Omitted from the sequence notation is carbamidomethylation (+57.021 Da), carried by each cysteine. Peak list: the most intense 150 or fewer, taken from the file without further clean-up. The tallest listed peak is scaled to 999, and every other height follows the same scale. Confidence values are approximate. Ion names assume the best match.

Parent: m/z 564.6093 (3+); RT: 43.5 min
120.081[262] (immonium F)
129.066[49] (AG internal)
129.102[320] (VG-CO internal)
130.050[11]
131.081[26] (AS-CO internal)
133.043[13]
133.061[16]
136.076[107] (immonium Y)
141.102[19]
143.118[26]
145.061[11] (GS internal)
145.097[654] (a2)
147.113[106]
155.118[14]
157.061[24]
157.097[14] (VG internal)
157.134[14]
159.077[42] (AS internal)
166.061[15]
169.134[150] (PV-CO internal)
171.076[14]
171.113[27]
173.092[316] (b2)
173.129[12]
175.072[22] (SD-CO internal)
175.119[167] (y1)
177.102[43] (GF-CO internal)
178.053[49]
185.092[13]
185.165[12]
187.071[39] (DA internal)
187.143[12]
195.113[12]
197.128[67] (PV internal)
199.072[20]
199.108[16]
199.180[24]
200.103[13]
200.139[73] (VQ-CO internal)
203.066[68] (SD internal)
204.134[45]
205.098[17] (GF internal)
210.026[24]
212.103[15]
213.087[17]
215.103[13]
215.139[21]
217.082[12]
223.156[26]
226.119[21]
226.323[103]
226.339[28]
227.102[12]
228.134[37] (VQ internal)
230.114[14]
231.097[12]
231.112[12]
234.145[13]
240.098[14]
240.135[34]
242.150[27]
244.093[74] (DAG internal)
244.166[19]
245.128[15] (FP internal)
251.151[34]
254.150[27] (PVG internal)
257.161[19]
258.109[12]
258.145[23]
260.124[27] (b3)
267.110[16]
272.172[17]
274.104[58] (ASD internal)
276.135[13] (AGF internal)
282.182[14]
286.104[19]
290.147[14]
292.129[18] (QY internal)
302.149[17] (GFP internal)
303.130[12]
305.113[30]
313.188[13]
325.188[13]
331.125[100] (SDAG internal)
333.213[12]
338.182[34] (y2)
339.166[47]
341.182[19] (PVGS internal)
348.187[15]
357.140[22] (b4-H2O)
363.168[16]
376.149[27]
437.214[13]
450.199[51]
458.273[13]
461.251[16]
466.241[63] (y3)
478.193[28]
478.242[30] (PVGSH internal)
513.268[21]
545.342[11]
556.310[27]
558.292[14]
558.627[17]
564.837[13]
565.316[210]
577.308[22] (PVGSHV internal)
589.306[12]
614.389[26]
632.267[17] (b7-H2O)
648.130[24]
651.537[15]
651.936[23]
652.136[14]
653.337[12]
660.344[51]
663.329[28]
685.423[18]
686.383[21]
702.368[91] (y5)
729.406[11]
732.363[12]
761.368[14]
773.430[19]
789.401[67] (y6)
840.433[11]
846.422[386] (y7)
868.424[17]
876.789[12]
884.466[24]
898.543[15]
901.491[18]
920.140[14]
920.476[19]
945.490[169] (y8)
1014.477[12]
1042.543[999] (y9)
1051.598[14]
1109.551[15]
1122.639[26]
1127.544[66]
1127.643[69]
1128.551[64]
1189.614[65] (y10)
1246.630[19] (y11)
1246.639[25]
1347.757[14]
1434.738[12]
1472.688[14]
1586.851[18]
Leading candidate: TASDAGFPVGSHVQYR
How sure: 0.99
Modifications: none; Calculated monoisotopic mass: 1690.8063 Da; Mass error: -0.2 ppm; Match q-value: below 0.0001; Protein match: Seizure 6-like protein 2 (Sez6l2, A6I9J3); Protein positions: 717-732; Precursor neutral mass: 1690.806 Da; Residues the ladder does not order: T1-A2, D4-A5, H12-V13

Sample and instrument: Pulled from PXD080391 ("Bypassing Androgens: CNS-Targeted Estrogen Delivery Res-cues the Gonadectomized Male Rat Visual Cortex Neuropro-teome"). Species: Rattus norvegicus. Sample details: strain: Brown Norway; material: visual cortex. The proteins were cleaved with trypsin. MS/MS acquired on Orbitrap Exploris 480.